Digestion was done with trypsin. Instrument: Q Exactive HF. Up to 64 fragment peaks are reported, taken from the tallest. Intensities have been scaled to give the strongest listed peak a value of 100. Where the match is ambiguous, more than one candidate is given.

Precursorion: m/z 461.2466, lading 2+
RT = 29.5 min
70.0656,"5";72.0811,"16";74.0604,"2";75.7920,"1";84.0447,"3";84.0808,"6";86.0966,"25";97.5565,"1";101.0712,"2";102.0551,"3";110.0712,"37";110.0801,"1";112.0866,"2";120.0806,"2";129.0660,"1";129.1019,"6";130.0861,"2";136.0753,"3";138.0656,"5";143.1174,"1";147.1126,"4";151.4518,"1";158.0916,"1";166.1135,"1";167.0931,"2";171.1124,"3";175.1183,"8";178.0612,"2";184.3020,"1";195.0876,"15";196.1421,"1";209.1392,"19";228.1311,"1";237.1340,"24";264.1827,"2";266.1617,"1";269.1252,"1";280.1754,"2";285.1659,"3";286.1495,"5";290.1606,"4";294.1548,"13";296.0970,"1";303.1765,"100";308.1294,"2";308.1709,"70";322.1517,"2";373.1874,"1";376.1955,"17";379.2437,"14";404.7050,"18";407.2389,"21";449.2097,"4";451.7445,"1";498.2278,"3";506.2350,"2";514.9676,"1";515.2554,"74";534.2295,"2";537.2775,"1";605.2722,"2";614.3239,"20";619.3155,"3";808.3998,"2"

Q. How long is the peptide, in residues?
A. The peptide has 8 residues.

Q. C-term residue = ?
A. Arginine (R)

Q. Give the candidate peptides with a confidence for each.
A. IGHVPDQR 99%

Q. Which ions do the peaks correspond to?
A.
mz,ion
303.1765,y2
515.2554,y4
308.1709,b3
110.0712,Imm-H
86.0966,Imm-L/I
237.1340,internal HV
407.2389,b4
614.3239,y5
209.1392,internal HV-CO
404.7050,y7^2
376.1955,y6^2
72.0811,Imm-V
195.0876,internal GH
379.2437,a4
294.1548,internal GHV
175.1183,y1
70.0656,Imm-P
286.1495,y2-NH3
290.1606,b3-H2O
449.2097,internal HVPD
619.3155,b6
285.1659,y2-H2O
171.1124,b2
498.2278,y4-NH3
84.0447,Imm-Q-NH3
167.0931,internal GH-CO
280.1754,a3
112.0866,Imm-R-NH3
101.0712,Imm-Q
808.3998,y7
143.1174,a2
158.0916,y1-NH3

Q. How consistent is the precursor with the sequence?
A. Referenced to the computed m/z of 461.2487, the error is -4.5 ppm.